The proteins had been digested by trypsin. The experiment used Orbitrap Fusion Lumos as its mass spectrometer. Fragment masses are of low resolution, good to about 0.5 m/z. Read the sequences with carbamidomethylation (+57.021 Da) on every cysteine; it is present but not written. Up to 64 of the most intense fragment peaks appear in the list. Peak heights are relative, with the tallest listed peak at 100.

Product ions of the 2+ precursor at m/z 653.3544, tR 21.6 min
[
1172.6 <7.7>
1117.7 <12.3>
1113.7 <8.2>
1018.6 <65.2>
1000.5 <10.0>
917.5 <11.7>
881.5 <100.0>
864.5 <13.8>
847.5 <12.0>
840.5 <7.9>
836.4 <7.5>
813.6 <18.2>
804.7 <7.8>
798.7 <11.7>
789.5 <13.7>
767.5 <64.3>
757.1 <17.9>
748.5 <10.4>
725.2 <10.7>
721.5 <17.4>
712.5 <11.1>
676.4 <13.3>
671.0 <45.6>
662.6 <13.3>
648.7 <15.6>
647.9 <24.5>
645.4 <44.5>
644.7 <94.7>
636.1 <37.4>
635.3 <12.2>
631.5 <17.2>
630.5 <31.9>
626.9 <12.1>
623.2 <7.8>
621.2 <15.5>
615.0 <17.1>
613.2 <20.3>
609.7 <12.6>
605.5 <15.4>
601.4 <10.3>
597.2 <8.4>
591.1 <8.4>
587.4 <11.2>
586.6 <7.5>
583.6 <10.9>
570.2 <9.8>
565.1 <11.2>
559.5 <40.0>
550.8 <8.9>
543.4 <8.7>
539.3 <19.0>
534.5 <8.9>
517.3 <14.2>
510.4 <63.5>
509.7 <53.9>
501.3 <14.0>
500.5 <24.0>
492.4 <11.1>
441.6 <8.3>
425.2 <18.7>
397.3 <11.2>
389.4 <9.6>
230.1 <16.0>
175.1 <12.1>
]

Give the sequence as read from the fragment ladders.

Taking the precursor at m/z 653.3544 with its charge of 2+, we get a neutral mass of 1304.694 Da.

y series, C-terminal end first, starting from the mass of water plus a proton (19.018):
y1 175.1: +156.1 = R
y3 389.4: +214.3 = a gap that could be D + V, or L/I + T
y4 517.3: +127.9 = K/Q
y5 630.5: +113.2 = L/I
y6 767.5: +137.0 = H
y7 881.5: +114.0 = N
y8 1018.6: +137.1 = H
y9 1117.7: +99.1 = V
The whole peptide (MH+) lies 188.0 above the last y ion, matching a gap that could be G + M, or S + T

b ions, from the N-terminus, starting at a proton (1.007):
b 425.2: +424.2 = an unresolved gap
b 539.3: +114.1 = N
b 676.4: +137.1 = H
b 789.5: +113.1 = L/I
b 917.5: +128.0 = K/Q
Interval from the last b ion to the full peptide (MH+ less H2O): 370.2 = an unresolved gap

What the steps support is [gap 188.0]VHNHL(K/Q)[gap 214.3]R; they leave the rest open. Mass does not tell L from I, so L stands for either.

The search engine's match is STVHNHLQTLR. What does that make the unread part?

ST weighs 188.080, for the gap of 188.0.
TL weighs 214.132, for the gap of 214.3.
Its calculated mass is 1304.695 Da, and the precursor gives 1304.694.

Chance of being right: 0.99
Annotation:
175.1  y1
389.4  y3
397.3  a4
425.2  b4
441.6  y7^2+
509.7  y8^2+ or b9^2+
517.3  y4
539.3  b5
559.5  y9^2+
630.5  y5
631.5  y5 isotope
644.7  parent-18^2+
676.4  b6
767.5  y6
789.5  b7
864.5  y7-17
881.5  y7
917.5  b8
1000.5  b9-18
1018.6  y8
1113.7  b10-18
1117.7  y9